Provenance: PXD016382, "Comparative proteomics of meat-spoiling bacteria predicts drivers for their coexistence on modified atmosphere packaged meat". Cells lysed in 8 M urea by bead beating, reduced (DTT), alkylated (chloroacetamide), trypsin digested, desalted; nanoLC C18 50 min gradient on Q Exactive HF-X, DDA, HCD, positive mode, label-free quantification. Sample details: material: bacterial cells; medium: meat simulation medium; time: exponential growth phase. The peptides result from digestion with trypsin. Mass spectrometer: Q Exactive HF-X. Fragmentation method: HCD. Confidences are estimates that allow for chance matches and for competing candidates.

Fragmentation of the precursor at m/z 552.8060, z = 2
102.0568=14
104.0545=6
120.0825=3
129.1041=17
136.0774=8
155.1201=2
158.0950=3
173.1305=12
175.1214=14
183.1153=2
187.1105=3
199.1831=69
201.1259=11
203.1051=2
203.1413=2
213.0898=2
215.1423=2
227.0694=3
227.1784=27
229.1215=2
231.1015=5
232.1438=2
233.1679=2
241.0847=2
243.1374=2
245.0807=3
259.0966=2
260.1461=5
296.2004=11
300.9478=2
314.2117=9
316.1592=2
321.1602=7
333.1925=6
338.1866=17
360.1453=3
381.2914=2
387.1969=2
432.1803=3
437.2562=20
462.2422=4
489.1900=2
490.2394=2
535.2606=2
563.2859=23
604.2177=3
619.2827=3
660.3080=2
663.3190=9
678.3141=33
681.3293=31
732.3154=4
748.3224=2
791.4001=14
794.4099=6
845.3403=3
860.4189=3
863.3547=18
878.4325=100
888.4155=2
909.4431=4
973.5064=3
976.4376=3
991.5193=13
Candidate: ILSIDTETGR
Assignment confidence: 99%
Monoisotopic mass: 1103.5823 Da; Mass error: +13.7 ppm; Explained intensity: 64%; Measured neutral mass: 1103.597 Da; Order not shown by the fragments: T6-E7
Marked peaks: {"y1": 175.1214, "y2": 232.1438, "y3": 333.1925, "y5": 563.2859, "y6": 678.3141, "y7": 791.4001, "y8": 878.4325, "y9": 991.5193, "b2": 227.1784, "b3": 314.2117, "y1-NH3": 158.0950, "y6-H2O": 660.3080, "y7-H2O++": 387.1969, "y8-H2O": 860.4189, "y9-H2O": 973.5064, "b3-H2O": 296.2004, "a2": 199.1831, "LS-CO internal": 173.1305, "LS-H2O internal": 183.1153, "LS internal": 201.1259, "TE-CO internal": 203.1051, "TE-H2O internal": 213.0898, "ID internal": 229.1215, "TE internal": 231.1015, "imm(E)": 102.0568}